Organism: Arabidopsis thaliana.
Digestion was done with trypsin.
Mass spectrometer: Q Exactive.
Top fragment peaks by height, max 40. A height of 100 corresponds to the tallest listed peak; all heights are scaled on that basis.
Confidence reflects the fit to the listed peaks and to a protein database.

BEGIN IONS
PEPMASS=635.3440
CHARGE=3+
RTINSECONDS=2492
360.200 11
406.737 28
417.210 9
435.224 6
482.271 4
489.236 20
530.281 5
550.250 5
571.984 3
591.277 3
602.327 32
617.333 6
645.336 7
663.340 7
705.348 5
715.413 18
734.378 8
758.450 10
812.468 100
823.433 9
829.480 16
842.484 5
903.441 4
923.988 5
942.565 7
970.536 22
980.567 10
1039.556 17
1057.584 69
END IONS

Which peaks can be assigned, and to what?
360.200 [y3 +GQR] | 489.236 [y4 +E] | 602.327 [y5 +I] | 715.413 [y6 +L] | 812.468 [y7 +P] | 406.737 [y7++] | 970.536 [y9 +GT] | 1057.584 [y10 +S] | 435.224 [b4] | 734.378 [b7 +IAD] | 1039.556 [y10-H2O] | 417.210 [b4-H2O]

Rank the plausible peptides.
AIYSIADISGTPLIEGQR
Confidence: 0.99

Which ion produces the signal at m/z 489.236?
Peak at m/z 489.236, assigned y4: the last 4 residues (EGQR), charge 1+.

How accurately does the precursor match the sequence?
m/z calculated: 635.3423. Resulting error: +2.7 ppm.